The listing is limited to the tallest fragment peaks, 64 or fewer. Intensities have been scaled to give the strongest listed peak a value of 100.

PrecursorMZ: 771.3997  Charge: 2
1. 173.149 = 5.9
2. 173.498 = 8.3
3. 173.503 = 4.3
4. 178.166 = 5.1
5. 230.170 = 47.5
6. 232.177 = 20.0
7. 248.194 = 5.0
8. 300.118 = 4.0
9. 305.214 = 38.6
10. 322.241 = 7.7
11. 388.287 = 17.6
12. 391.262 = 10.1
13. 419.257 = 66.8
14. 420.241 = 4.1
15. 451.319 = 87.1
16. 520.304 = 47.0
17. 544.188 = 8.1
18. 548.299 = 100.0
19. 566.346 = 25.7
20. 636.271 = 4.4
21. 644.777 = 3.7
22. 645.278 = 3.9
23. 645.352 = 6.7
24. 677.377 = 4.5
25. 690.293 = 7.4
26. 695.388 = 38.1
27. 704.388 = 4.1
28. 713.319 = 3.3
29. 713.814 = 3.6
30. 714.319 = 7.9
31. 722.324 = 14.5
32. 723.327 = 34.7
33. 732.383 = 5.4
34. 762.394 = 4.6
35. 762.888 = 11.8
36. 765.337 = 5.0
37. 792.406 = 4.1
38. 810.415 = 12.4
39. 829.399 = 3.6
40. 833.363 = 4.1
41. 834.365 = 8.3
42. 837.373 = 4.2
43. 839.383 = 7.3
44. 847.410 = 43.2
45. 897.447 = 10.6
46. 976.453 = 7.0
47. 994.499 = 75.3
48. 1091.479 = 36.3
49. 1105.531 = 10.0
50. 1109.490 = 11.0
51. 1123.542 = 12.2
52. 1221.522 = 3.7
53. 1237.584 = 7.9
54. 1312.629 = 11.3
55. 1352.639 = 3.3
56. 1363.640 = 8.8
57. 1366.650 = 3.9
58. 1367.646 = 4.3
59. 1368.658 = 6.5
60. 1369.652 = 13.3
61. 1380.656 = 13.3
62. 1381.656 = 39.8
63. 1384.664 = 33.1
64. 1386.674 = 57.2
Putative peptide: [TMTpro]-NEPSDEDK[TMTpro]
P(correct): 0.99
Other contenders: none close
PTMs: a TMTpro tag on the N-terminus and a TMTpro tag on K8
Monoisotopic mass: 1540.7866 Da
Mass error: -1.1 ppm
Matched intensity: 60%
Backbone bonds with an ion: 7 of 7
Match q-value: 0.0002
From protein: Heme-binding protein 2 (Hebp2, A6JPA3)
Fragment ions:
1. 173.149 = 5.9 (?)
2. 173.498 = 8.3 (?)
3. 173.503 = 4.3 (?)
4. 178.166 = 5.1 (?)
5. 230.170 = 47.5 (?)
6. 232.177 = 20.0 (?)
7. 248.194 = 5.0 (?)
8. 300.118 = 4.0 (int(PSD))
9. 305.214 = 38.6 (intact tag)
10. 322.241 = 7.7 (?)
11. 388.287 = 17.6 (?)
12. 391.262 = 10.1 (a1)
13. 419.257 = 66.8 (b1)
14. 420.241 = 4.1 (?)
15. 451.319 = 87.1 (y1)
16. 520.304 = 47.0 (a2)
17. 544.188 = 8.1 (int(PSDED))
18. 548.299 = 100.0 (b2)
19. 566.346 = 25.7 (y2)
20. 636.271 = 4.4 (?)
21. 644.777 = 3.7 (?)
22. 645.278 = 3.9 (?)
23. 645.352 = 6.7 (b3)
24. 677.377 = 4.5 (y3-18)
25. 690.293 = 7.4 (?)
26. 695.388 = 38.1 (y3)
27. 704.388 = 4.1 (a4)
28. 713.319 = 3.3 (?)
29. 713.814 = 3.6 (?)
30. 714.319 = 7.9 (?)
31. 722.324 = 14.5 (?)
32. 723.327 = 34.7 (?)
33. 732.383 = 5.4 (b4)
34. 762.394 = 4.6 (precursor-18^2+)
35. 762.888 = 11.8 (precursor-17^2+)
36. 765.337 = 5.0 (?)
37. 792.406 = 4.1 (y4-18)
38. 810.415 = 12.4 (y4)
39. 829.399 = 3.6 (b5-18)
40. 833.363 = 4.1 (?)
41. 834.365 = 8.3 (?)
42. 837.373 = 4.2 (?)
43. 839.383 = 7.3 (?)
44. 847.410 = 43.2 (b5)
45. 897.447 = 10.6 (y5)
46. 976.453 = 7.0 (b6)
47. 994.499 = 75.3 (y6)
48. 1091.479 = 36.3 (b7)
49. 1105.531 = 10.0 (y7-18)
50. 1109.490 = 11.0 (?)
51. 1123.542 = 12.2 (y7)
52. 1221.522 = 3.7 (?)
53. 1237.584 = 7.9 (?)
54. 1312.629 = 11.3 (?)
55. 1352.639 = 3.3 (?)
56. 1363.640 = 8.8 (?)
57. 1366.650 = 3.9 (?)
58. 1367.646 = 4.3 (?)
59. 1368.658 = 6.5 (?)
60. 1369.652 = 13.3 (?)
61. 1380.656 = 13.3 (?)
62. 1381.656 = 39.8 (?)
63. 1384.664 = 33.1 (?)
64. 1386.674 = 57.2 (?)

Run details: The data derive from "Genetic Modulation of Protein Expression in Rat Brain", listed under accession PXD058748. This sample is of Rattus norvegicus origin. Sample details: material: whole brain. The peptides result from digestion with trypsin. Acquisition: HCD on Orbitrap Fusion.